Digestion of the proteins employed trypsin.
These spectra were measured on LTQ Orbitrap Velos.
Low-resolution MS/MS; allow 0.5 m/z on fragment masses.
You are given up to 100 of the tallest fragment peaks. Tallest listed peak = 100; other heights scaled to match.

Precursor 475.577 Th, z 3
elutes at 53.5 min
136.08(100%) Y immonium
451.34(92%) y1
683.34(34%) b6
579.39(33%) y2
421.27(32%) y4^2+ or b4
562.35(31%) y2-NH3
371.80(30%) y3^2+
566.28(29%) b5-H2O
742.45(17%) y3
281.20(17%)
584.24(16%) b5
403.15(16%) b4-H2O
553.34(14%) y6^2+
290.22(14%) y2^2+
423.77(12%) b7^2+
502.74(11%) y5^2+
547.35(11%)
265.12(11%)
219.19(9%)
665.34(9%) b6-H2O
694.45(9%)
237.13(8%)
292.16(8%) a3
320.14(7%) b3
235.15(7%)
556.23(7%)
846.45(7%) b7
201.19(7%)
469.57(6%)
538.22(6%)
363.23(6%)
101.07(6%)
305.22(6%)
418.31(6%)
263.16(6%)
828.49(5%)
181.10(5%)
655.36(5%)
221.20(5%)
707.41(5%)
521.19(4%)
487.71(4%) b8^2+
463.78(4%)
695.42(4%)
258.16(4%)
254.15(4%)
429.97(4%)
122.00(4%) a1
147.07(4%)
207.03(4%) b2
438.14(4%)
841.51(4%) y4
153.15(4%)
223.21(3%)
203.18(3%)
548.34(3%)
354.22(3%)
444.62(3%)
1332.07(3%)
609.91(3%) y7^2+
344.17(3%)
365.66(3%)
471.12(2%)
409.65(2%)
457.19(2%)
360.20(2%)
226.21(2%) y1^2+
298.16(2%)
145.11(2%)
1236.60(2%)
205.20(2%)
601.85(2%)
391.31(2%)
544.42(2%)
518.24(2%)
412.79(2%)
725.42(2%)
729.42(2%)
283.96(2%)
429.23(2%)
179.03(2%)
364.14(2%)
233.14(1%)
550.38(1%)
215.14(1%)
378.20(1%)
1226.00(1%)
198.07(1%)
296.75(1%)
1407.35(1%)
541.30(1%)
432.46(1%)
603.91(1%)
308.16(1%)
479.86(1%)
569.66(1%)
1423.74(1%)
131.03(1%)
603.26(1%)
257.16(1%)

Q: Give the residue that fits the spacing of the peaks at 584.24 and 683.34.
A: A difference of 99.10 is observed; it matches valine (V), residue mass 99.07.

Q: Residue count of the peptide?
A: The peptide has 9 residues.

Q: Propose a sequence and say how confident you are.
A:
#1 C[Methylthio]GLTYVYQK[iTRAQ8plex] - near certain

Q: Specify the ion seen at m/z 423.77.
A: The peak at m/z 423.77 comes from b7^2+, that is, the first 7 residues (CGLTYVY), charge 2+.

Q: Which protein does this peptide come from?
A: Ubiquitin-40S ribosomal protein S27a (UBI3_4, A0A438IXY7), residues 144 to 152 (shared; other genes: 8).

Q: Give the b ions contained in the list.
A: b2, b3, b5, b6, b7 and b8.

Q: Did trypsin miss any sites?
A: No site was missed.